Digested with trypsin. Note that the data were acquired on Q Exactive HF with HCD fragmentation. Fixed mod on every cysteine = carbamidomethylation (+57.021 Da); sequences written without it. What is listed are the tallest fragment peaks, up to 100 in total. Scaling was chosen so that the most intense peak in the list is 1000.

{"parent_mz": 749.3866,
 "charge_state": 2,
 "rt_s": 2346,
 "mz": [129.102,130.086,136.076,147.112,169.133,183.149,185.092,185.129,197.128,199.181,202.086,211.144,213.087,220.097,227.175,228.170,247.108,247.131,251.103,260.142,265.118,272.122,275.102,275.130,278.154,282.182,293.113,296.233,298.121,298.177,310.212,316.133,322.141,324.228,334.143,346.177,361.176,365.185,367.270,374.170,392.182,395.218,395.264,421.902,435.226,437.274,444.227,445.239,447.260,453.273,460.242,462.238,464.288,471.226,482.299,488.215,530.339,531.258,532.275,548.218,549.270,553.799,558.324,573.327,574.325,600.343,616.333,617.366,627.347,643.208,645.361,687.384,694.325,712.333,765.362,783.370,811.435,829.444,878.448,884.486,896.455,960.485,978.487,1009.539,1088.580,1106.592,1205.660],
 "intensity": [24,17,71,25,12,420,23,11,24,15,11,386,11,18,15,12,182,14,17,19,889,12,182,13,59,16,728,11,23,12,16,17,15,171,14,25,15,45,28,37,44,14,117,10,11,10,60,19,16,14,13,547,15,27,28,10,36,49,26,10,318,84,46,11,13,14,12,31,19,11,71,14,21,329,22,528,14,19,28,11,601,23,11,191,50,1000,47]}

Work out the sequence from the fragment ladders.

With m/z 749.3866 and charge 2+, the precursor has a neutral mass of 1496.759 Da.

The y ladder begins at 19.018 (water plus a proton) and is read from the C-terminus:
y1 147.112: +128.094 = K
y2 278.154: +131.042 = M
y3 365.185: +87.031 = S
y4 462.238: +97.053 = P
y5 549.270: +87.032 = S
y6 712.333: +163.063 = Y
y7 783.370: +71.037 = A
y8 896.455: +113.085 = L/I
y9 1009.539: +113.084 = L/I
y10 1106.592: +97.053 = P
y11 1205.660: +99.068 = V
What is left from the last y ion to MH+: 292.11 = a gap, perhaps E + Y

Here is the b series, read from the N-terminus and starting from a proton (1.007):
b2 293.113: +292.106 = a gap, perhaps E + Y
b3 392.182: +99.069 = V

Result: <gap 292.106>VPLLAYSPSMK, incomplete where a mass is shown. L is written for L/I.

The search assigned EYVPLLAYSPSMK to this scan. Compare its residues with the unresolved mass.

292.106: EY, 292.106 by calculation
The peptide's calculated mass is 1496.759 Da.

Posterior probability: 0.99
Identified fragments: {"y1": 147.112, "y2": 278.154, "y3": 365.185, "y4": 462.238, "y5": 549.270, "y6": 712.333, "y7": 783.370, "y8": 896.455, "y9": 1009.539, "y10": 1106.592, "y10 2+": 553.799, "y11": 1205.660, "b2": 293.113, "b3": 392.182, "y1-H2O": 129.102, "y1-NH3": 130.086, "y2-H2O": 260.142, "y4-H2O": 444.227, "y5-H2O": 531.258, "y6-H2O": 694.325, "y7-H2O": 765.362, "y8-H2O": 878.448, "y10-H2O": 1088.580, "b2-H2O": 275.102, "b3-H2O": 374.170, "b4-H2O": 471.226, "a2": 265.118, "internal VP-CO": 169.133, "internal PL-CO": 183.149, "internal SP": 185.092, "internal LA": 185.129, "internal VP": 197.128, "internal LL-CO": 199.181, "internal PL": 211.144, "internal LL": 227.175, "internal YS": 251.103, "internal SPS": 272.122, "internal PSM-H2O": 298.121, "internal VPL": 310.212, "internal PSM": 316.133, "internal AYS": 322.141, "internal PLL": 324.228, "internal PLLA": 395.264, "internal LAYS": 435.226, "internal PLLAYS": 645.361, "imm(Y)": 136.076}